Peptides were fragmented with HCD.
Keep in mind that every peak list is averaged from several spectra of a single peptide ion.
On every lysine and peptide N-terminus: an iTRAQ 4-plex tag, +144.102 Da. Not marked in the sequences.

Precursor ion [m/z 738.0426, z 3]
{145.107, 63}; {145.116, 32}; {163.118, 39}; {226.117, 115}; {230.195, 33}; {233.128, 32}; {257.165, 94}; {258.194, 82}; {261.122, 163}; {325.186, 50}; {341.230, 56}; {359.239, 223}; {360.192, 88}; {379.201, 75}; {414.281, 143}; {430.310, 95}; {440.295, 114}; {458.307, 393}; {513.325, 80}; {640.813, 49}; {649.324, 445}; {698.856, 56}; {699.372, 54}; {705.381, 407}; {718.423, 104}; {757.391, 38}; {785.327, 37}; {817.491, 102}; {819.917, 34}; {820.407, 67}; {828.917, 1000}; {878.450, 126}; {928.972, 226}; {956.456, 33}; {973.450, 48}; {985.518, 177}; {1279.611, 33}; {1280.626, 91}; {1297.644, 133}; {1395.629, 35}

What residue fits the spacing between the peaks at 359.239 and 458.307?
The peaks are 99.068 apart, matching valine (V) with residue mass 99.068.

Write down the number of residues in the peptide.
Its length is 17 residues.

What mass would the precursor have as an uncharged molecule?
Multiplying (m/z − 1.00728) by 3 gives a neutral mass of 2211.106 Da.

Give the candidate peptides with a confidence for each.
LTVPYVPQVTDEDRLS(ph)R
Confidence in the match: near certain, 99%

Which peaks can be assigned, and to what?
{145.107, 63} whole tag; {145.116, 32} ?; {163.118, 39} ?; {226.117, 115} internal PQ; {230.195, 33} a1; {233.128, 32} internal PY-28; {257.165, 94} y4-98^2; {258.194, 82} b1; {261.122, 163} internal PY; {325.186, 50} internal VPQ; {341.230, 56} b2-18; {359.239, 223} b2; {360.192, 88} internal VPY; {379.201, 75} y6-98^2; {414.281, 143} ?; {430.310, 95} a3; {440.295, 114} b3-18; {458.307, 393} b3; {513.325, 80} y4-98; {640.813, 49} ?; {649.324, 445} y11-98^2; {698.856, 56} y12-98^2; {699.372, 54} ?; {705.381, 407} prec-98^3; {718.423, 104} b5; {757.391, 38} y6-98; {785.327, 37} ?; {817.491, 102} b6; {819.917, 34} ?; {820.407, 67} ?; {828.917, 1000} y14-98^2; {878.450, 126} y15-98^2; {928.972, 226} y16-98^2; {956.456, 33} ?; {973.450, 48} ?; {985.518, 177} ?; {1279.611, 33} ?; {1280.626, 91} ?; {1297.644, 133} y11-98; {1395.629, 35} y11

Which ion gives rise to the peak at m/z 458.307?
You are looking at b3 at m/z 458.307, which corresponds to the first 3 residues (LTV), charge 1+.

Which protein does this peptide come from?
Protein EFR3 homolog A (Efr3a, Q8BG67), residues 677 to 693.

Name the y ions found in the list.
y11.